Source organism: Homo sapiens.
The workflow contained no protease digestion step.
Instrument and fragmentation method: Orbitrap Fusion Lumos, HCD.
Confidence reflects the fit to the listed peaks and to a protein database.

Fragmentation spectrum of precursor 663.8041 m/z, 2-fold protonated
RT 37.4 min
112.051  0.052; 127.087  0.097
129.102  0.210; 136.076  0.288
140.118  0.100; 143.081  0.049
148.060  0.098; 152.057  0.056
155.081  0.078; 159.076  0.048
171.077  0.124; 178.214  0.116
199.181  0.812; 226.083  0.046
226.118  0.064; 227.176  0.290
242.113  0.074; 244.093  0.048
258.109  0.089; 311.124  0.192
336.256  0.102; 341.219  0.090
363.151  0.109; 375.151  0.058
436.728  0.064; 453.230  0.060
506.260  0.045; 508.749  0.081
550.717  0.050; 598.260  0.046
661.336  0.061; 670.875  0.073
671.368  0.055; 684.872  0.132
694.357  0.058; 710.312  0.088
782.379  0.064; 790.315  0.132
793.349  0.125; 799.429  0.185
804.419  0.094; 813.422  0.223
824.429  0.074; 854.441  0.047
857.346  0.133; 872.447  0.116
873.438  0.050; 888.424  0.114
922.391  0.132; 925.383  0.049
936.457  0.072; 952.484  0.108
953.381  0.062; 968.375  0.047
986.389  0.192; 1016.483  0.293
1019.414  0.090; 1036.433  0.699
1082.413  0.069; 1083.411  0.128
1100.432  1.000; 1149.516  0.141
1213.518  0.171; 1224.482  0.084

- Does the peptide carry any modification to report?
  Yes: oxidation on M5.

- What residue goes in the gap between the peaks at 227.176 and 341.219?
  For a gap of 114.043, the match is asparagine (N), with residue mass 114.043.

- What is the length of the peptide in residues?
  10 residues in total.

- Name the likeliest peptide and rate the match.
  ILNEM[Oxidation]RDQYE
Confidence: 0.99
Other contenders: none

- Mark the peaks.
  136.08 immonium Y; 148.06 y1; 199.18 a2; 226.08 int. NE-H2O; 227.18 b2; 244.09 int. NE; 311.12 y2; 341.22 b3; 453.23 b4-NH3; 508.75 b8^2; 550.72 y8^2; 598.26 y9-H2O^2; 710.31 y5; 793.35 y6-CH4SO; 824.43 b7-CH4SO; 857.35 y6; 888.42 b7; 922.39 y7-CH4SO; 952.48 b8-CH4SO; 968.38 y7-H2O; 986.39 y7; 1016.48 b8; 1036.43 y8-CH4SO; 1082.41 y8-H2O; 1083.41 y8-NH3; 1100.43 y8; 1149.52 y9-CH4SO; 1213.52 y9

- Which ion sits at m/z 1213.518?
  The ion observed at m/z 1213.518 is y9. It represents the last 9 residues (LNEMRDQYE), charge 1+.